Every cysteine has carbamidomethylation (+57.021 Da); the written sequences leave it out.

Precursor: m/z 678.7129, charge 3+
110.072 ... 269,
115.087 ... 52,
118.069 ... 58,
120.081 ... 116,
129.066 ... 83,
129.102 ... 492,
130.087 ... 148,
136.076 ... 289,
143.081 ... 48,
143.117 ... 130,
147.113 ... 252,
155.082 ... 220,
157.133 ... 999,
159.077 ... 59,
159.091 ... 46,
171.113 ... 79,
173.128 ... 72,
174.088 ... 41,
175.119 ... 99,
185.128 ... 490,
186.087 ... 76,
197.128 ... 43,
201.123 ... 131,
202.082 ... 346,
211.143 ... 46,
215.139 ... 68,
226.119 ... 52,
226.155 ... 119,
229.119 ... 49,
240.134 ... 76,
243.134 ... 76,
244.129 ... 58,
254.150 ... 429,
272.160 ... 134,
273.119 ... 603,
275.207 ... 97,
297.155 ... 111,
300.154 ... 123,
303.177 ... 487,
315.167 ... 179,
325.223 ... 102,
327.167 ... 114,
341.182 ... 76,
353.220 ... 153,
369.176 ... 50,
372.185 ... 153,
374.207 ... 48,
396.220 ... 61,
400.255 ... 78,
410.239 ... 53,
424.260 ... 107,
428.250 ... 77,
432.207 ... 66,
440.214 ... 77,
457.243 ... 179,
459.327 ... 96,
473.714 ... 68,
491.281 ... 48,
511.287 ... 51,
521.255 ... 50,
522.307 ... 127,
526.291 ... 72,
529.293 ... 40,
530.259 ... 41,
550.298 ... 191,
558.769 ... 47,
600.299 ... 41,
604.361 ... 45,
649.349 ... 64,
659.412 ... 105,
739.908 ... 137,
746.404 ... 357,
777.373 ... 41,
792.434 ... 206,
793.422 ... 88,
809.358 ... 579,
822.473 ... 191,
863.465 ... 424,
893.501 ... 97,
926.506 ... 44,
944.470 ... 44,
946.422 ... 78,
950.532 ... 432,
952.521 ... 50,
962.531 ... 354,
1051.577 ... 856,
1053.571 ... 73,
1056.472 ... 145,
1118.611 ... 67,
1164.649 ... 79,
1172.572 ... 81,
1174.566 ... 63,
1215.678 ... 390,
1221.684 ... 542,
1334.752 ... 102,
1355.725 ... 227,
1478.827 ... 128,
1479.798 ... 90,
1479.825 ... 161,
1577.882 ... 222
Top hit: ALSNAVGSLGITGAYAEALKK (confident)
Modifications: none; Molecular formula: C90H152N24O29; Precursor error: +0.6 ppm; Backbone bonds with an ion: 15 of 20; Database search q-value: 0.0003; From protein: Alpha-1,4 glucan phosphorylase (LOC100827967, I1HTF8); Protein positions: 88-108; Observed mass: 2033.117 Da; Order not fixed by the main ion series: A1-L2, N4-A5, G7-S8, A16-E17, A18-L19
Ion assignments: {"y1": 147.113, "y2": 275.207, "y4": 459.327, "y6": 659.412, "y7": 822.473, "y8": 893.501, "y9": 950.532, "y10": 1051.577, "y10^2+": 526.291, "y11": 1164.649, "y12": 1221.684, "y13": 1334.752, "y15": 1478.827, "y15^2+": 739.908, "y16": 1577.882, "b2": 185.128, "b3": 272.160, "b5": 457.243, "y1-H2O": 129.102, "y1-NH3": 130.087, "b3-H2O": 254.150, "b4-NH3": 369.176, "b5-NH3": 440.214, "a2": 157.133, "int VGS-H2O": 226.119, "int VGS": 244.129, "int SNA": 273.119, "int LSN-H2O": 297.155, "int LSN": 315.167, "int SNAV": 372.185, "immonium Y": 136.076, "y15 isotope": 1479.825}

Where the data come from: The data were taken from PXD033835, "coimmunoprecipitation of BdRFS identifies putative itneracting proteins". Sample source (organism): Brachypodium distachyon. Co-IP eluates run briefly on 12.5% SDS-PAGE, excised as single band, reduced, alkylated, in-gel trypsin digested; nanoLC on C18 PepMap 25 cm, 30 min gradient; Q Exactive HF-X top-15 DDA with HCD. Proteins were digested with trypsin. Peaks come from MaxQuant's processed lists, in which most multiply charged fragments are given as 1+.